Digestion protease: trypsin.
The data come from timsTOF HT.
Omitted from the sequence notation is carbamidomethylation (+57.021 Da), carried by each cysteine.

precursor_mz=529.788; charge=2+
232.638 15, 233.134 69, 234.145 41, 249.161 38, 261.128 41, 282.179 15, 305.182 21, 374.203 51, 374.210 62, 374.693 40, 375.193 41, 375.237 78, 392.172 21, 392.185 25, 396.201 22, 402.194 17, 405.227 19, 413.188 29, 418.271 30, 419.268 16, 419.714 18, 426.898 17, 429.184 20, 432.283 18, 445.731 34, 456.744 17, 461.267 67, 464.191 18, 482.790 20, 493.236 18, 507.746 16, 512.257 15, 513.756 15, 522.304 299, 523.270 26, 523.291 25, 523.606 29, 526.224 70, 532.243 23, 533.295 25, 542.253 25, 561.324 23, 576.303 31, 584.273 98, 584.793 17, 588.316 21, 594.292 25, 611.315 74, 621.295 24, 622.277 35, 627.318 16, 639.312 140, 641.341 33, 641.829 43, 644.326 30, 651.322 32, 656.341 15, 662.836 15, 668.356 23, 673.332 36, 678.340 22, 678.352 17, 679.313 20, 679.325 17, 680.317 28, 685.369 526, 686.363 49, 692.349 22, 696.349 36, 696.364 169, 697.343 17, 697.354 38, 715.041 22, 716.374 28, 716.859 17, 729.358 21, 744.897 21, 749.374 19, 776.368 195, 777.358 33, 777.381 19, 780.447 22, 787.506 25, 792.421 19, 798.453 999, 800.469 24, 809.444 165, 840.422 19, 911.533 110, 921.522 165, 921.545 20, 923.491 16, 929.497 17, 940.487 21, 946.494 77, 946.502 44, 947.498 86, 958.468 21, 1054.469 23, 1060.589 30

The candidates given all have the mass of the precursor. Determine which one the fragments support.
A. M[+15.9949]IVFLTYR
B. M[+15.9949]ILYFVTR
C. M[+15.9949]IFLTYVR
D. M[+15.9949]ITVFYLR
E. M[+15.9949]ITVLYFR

Best fit: B
Matched b and y ion counts: 3 for A, 7 for B, 3 for C, 3 for D and 3 for E.

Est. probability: 99%
Fragment matches:
mz,ion
233.134,a_2
261.128,b_2
374.210,b_3
375.237,y_3
522.304,y_4
523.291,int LYFV
685.369,y_5
780.447,y_6-H2O
798.453,y_6
911.533,y_7